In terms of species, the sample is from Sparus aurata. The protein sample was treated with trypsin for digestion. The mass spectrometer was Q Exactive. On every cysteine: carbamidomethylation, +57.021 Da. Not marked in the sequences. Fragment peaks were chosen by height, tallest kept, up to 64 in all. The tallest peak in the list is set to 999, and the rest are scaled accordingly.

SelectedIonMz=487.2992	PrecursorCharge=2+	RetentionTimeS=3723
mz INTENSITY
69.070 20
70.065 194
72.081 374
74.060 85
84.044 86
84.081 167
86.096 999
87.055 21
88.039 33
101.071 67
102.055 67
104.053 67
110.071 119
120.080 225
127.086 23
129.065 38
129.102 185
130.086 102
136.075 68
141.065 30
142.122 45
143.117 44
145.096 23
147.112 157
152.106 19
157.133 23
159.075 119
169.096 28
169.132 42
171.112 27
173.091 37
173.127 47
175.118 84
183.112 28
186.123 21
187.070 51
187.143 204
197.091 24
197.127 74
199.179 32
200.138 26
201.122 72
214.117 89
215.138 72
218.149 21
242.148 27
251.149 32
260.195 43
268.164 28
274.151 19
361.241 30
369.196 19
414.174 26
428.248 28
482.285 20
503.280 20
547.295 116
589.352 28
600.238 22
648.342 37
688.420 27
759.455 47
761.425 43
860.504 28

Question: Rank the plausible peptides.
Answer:
1. LTAVEVTLK	99%

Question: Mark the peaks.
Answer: 72.08 -> V immonium | 74.06 -> T immonium | 84.04 -> E-H2O immonium | 84.08 -> K-NH3 immonium | 86.10 -> L/I immonium | 102.06 -> E immonium | 129.10 -> y1-H2O | 130.09 -> y1-NH3 | 143.12 -> AV-CO internal | 145.10 -> TA-CO internal | 147.11 -> y1 | 171.11 -> AV internal | 173.09 -> TA internal | 173.13 -> VT-CO internal | 183.11 -> VT-H2O internal | 187.14 -> a2 | 197.13 -> b2-H2O | 201.12 -> VT internal | 215.14 -> b2 | 260.20 -> y2 | 268.16 -> b3-H2O | 361.24 -> y3 | 589.35 -> y5 | 688.42 -> y6 | 759.46 -> y7 | 860.50 -> y8

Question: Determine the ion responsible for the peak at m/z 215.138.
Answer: The ion b2 gives the peak at m/z 215.138; it corresponds to the first 2 residues (LT), charge 1+.

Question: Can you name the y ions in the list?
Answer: y1, y2, y3, y5, y6, y7 and y8.

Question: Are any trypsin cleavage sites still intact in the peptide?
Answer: Missed cleavages: none.

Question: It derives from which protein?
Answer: Enhancer of mRNA-decapping protein 4 (EDC4, A0A671V9L7), residues 1069 to 1077.